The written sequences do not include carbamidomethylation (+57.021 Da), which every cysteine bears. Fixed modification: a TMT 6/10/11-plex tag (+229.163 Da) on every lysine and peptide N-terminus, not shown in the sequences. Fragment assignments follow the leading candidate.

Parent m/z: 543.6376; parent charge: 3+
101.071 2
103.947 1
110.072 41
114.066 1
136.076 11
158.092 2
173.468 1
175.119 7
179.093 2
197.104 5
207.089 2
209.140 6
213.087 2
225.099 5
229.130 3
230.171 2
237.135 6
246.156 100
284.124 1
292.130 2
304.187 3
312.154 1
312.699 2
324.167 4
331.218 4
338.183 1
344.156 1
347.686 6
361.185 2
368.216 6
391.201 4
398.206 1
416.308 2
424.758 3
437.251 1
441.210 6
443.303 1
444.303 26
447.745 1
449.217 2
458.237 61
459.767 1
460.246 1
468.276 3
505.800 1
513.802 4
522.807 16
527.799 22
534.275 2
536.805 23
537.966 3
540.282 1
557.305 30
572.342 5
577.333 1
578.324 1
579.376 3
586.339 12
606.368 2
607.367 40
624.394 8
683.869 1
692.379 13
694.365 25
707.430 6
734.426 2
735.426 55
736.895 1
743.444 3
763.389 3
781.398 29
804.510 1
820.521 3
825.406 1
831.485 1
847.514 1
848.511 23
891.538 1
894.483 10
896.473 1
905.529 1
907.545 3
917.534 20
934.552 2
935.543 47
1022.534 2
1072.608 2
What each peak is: 175.119 is y_1, 246.156 is y_2, 361.185 is y_3, 458.237 is y_4, 557.305 is y_5, 694.365 is y_6, 347.686 is y_6 2+, 781.398 is y_7, 391.201 is y_7 2+, 894.483 is y_8, 447.745 is y_8 2+, 1022.534 is y_9, 331.218 is b_1, 444.303 is b_2, 607.367 is b_3, 735.426 is b_4, 848.511 is b_5, 935.543 is b_6, 1072.608 is b_7, 536.805 is b_7 2+, 586.339 is b_8 2+, 692.379 is b_10 2+, 158.092 is y_1-NH3, 229.130 is y_2-NH3, 344.156 is y_3-NH3, 441.210 is y_4-NH3, 540.282 is y_5-NH3, 763.389 is y_7-H2O, 831.485 is b_5-NH3, 917.534 is b_6-H2O, 527.799 is b_7-H2O 2+, 577.333 is b_8-H2O 2+, 683.869 is b_10-NH3 2+, 416.308 is a_2, 579.376 is a_3, 707.430 is a_4, 820.521 is a_5, 907.545 is a_6, 537.966 is precursor-NH3 3+, 197.104 is int SH-CO, 207.089 is int SH-H2O, 209.140 is int HV-CO, 213.087 is int PD, 225.099 is int SH, 237.135 is int HV, 284.124 is int PDA, 292.130 is int YQ, 312.154 is int VPD, 324.167 is int SHV, 338.183 is int LSH, 437.251 is int LSHV, 449.217 is int HVPD, 101.071 is immonium Q, 110.072 is immonium H, 136.076 is immonium Y, 230.171 is tag ion
Top candidate: TLYQLSHVPDAR [0.99]
Precursor mass error: +1.5 ppm; Share of listed intensity explained: 90%; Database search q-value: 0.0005; Source protein: Rhodanese domain-containing protein (CHLRE_01g028950v5, A0A2K3E6L6); Precursor neutral mass: 1627.891 Da

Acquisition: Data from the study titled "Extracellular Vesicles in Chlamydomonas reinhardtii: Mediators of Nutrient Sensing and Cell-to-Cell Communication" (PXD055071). The sample derives from Chlamydomonas reinhardtii. Recorded for this sample: material: extracellular vesicles from culture medium. The sample was digested using trypsin. The instrument in this experiment was Orbitrap Fusion; ions were fragmented by HCD.